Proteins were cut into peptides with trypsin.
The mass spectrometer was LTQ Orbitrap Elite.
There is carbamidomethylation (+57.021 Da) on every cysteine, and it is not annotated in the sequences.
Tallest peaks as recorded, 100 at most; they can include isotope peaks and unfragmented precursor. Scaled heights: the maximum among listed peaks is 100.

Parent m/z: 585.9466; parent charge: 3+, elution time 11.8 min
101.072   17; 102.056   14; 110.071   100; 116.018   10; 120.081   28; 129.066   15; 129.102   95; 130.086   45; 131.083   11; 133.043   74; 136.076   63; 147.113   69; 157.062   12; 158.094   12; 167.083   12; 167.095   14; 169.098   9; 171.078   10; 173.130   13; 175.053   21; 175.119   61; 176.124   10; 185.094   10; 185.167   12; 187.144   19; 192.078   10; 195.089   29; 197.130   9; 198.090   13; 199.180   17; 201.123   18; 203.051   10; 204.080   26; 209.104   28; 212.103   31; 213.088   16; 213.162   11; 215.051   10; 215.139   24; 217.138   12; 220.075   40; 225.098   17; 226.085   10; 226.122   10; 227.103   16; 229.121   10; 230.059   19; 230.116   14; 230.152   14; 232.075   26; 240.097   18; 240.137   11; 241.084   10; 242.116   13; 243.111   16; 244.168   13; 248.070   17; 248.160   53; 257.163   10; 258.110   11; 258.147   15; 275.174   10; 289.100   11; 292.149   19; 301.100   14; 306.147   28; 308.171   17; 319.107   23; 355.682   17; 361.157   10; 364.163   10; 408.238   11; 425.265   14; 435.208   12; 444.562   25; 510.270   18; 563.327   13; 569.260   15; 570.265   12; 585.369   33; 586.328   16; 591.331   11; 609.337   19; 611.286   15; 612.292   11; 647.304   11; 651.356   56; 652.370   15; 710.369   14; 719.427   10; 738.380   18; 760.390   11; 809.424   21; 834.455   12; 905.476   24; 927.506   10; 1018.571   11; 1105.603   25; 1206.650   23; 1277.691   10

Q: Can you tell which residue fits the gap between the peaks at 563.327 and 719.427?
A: The gap is 156.100, which matches arginine (R), residue mass 156.101.

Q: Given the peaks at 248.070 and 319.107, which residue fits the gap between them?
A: They sit 71.037 apart, and that matches alanine (A) (residue mass 71.037).

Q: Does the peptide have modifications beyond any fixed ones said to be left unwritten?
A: No, none.

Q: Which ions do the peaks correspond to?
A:
| m/z | ion |
|---|---|
| 147.113 | y(1) +K |
| 248.160 | y(2) +T |
| 563.327 | y(5) +PFA |
| 719.427 | y(6) +R |
| 834.455 | y(7) +D |
| 905.476 | y(8) +A |
| 1018.571 | y(9) +L |
| 1105.603 | y(10) +S |
| 1206.650 | y(11) +T |
| 1277.691 | y(12) +A |
| 248.070 | b(2) +CS |
| 319.107 | b(3) +A |
| 129.102 | y(1)-18 |
| 130.086 | y(1)-17 |
| 230.152 | y(2)-18 |
| 710.369 | y(13)-18(2+) |
| 230.059 | b(2)-18 |
| 301.100 | b(3)-18 |
| 133.043 | a(1) |
| 220.075 | a(2) |
| 120.081 | F immonium |

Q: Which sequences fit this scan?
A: CSACATSLADRPFATK
Reliability: firm, 99%
Other possibilities: none

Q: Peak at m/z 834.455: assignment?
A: m/z 834.455 is identified as y(7), representing the last 7 residues (DRPFATK), charge 1+.

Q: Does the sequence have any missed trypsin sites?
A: Zero.

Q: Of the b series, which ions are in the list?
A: b2 and b3.

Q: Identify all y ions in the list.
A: y1, y2, y5, y6, y7, y8, y9, y10, y11 and y12.